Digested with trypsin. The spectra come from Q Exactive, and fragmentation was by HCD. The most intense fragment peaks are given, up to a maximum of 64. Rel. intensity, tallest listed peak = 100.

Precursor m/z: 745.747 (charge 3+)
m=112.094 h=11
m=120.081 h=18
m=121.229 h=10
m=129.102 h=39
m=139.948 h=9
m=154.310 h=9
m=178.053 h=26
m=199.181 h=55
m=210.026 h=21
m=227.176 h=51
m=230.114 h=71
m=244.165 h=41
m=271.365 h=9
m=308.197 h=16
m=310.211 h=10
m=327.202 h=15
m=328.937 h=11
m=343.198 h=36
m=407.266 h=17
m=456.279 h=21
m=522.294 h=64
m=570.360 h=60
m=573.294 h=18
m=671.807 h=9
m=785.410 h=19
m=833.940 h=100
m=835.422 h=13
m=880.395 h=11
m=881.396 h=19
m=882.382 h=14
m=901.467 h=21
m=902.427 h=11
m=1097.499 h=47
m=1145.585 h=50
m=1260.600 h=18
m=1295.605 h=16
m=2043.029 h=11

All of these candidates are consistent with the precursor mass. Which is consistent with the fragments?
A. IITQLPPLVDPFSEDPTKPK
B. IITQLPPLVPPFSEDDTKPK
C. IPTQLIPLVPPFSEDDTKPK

Choice A (IITQLPPLVDPFSEDPTKPK). Totals of matched b and y ions: 11 for A, 6 for B and 3 for C.

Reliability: very strong
Annotated peaks: y2+ = 244.165; y5+ = 570.360; y6++ = 343.198; y8+ = 901.467; y10+ = 1145.585; y10++ = 573.294; y11+ = 1260.600; y14++ = 785.410; y15++ = 833.940; b2+ = 227.176; b4+ = 456.279; y1-H2O+ = 129.102; b3-H2O+ = 310.211; a2+ = 199.181; internal TQ = 230.114; internal LPP = 308.197; internal PTK = 327.202; internal PPLV = 407.266; internal PPLVD = 522.294; Imm-F = 120.081